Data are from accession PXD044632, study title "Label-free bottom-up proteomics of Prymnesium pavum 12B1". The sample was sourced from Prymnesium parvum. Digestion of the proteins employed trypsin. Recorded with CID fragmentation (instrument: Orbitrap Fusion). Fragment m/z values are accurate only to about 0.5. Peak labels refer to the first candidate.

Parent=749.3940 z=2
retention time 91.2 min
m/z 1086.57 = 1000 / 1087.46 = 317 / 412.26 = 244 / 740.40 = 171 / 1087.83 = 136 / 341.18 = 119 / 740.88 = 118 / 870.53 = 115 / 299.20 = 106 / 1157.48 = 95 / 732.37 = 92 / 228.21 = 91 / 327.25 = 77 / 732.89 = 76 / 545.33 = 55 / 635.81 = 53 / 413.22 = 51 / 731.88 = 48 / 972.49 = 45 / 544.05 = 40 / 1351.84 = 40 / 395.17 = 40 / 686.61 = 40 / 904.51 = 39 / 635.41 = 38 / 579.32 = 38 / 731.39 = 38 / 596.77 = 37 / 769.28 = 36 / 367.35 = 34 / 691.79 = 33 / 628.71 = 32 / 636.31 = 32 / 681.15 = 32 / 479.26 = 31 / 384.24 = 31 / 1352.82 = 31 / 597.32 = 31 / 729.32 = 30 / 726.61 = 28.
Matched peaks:
  228.21 b2
  341.18 b3
  384.24 a4
  395.17 b4-NH3
  412.26 b4
  545.33 y5
  635.81 y12²⁺
  740.40 parent-H2O²⁺
  972.49 y9-NH3
  1086.57 y10
  1087.46 y10 iso1
  1157.48 y11
Proposed peptides: {"LNLAPSEDLDAALR": 0.90}
Modifications: none; Precursor error: -6.7 ppm; Cleavages seen: 4 of 13; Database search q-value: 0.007; Protein: Probable beta-glucosidase G (AB1Y20_004537, A0AB34IZE3); Position in protein: 592-605